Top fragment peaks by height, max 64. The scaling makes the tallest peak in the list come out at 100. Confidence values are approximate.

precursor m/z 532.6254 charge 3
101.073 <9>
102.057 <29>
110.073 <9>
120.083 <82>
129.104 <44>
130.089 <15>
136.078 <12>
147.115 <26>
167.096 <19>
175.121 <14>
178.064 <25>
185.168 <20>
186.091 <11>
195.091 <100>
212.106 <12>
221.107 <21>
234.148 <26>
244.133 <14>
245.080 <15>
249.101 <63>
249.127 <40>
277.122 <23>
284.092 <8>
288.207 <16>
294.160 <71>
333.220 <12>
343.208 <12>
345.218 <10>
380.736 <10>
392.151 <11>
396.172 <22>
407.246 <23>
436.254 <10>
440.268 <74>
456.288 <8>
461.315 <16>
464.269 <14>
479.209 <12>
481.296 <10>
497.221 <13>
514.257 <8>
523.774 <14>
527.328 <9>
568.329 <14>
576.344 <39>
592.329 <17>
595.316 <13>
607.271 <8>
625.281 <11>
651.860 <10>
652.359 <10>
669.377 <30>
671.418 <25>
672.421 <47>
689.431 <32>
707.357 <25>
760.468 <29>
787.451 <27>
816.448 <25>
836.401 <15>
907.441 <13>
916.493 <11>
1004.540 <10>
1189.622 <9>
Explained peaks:
- 147.115: y1
- 234.148: y2
- 333.220: y3
- 461.315: y4
- 576.344: y5
- 689.431: y6
- 345.218: y6++
- 760.468: y7
- 380.736: y7++
- 1004.540: y9
- 1189.622: y11
- 595.316: y11++
- 651.860: y12++
- 195.091: b2
- 294.160: b3
- 407.246: b4
- 464.269: b5
- 592.329: b6
- 707.357: b7
- 836.401: b8
- 907.441: b9
- 129.104: y1-H2O
- 130.089: y1-NH3
- 671.418: y6-H2O
- 436.254: y8-H2O++
- 167.096: a2
- 186.091: GQ internal
- 244.133: DK internal
- 245.080: DE internal
- 456.288: IDKV internal
- 101.073: imm. Q
- 102.057: imm. E
- 110.073: imm. H
- 652.359: y12++ 13C
ID: GHVIGQDEAIDKVSK
How sure: very strong, 99%
PTMs: none | Elemental formula: C68H114N20O24 | Error: +14.3 ppm | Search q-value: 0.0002 | Species: Carnobacterium divergens | Measured neutral mass: 1594.854 Da | Order not fixed by the main ion series: G1-H2

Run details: Sample details: material: bacterial cells; medium: meat simulation medium; time: exponential growth phase. Digest: trypsin. Instrument: Q Exactive HF-X; fragmentation: HCD.